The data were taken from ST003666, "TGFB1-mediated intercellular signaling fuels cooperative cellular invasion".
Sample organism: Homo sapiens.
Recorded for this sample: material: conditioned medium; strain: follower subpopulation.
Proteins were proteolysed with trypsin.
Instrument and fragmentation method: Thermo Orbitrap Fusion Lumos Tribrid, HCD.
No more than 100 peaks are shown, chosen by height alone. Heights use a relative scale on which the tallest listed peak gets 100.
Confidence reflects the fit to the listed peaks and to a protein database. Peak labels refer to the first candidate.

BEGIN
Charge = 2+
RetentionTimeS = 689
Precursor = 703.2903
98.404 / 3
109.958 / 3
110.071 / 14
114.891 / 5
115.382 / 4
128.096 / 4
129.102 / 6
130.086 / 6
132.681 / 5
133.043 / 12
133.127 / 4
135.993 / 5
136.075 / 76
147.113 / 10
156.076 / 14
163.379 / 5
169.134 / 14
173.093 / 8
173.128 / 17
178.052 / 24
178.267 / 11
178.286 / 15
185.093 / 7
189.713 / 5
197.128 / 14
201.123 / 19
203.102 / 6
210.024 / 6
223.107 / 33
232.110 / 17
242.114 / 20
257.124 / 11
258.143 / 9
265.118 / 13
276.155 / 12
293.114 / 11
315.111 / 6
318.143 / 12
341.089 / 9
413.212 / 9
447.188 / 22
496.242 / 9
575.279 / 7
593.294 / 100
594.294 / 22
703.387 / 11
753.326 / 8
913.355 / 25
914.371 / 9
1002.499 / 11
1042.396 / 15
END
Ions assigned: {"129.102": "y1-H2O", "130.086": "y1-NH3", "133.043": "C(cam) immonium", "136.075": "Y immonium", "147.113": "y1", "173.128": "a2", "201.123": "b2", "258.143": "y2-H2O", "265.118": "internal YE-CO", "276.155": "y2", "293.114": "internal YE", "315.111": "internal C(+57.02)PG", "318.143": "internal PGY", "447.188": "internal PGYE", "496.242": "y4", "575.279": "y5-H2O", "593.294": "y5", "594.294": "y5 iso1", "753.326": "y6", "913.355": "y7", "1042.396": "y8"}
Assignment: ISYEC(+57.02)C(+57.02)PGYEK, secure, 99%
Mods: carbamidomethylation on C5 and carbamidomethylation on C6
Monoisotopic mass: 1404.5690 Da
Precursor mass error: -2.1 ppm
Explained intensity: 58%
Backbone bonds with an ion: 8 of 10
From protein: Transforming growth factor-beta-induced protein ig-h3 (TGFBI, Q15582)
Protein positions: 80-90
Species: Homo sapiens
Precursor neutral mass: 1404.566 Da
Cleavage: one end was not made by the enzyme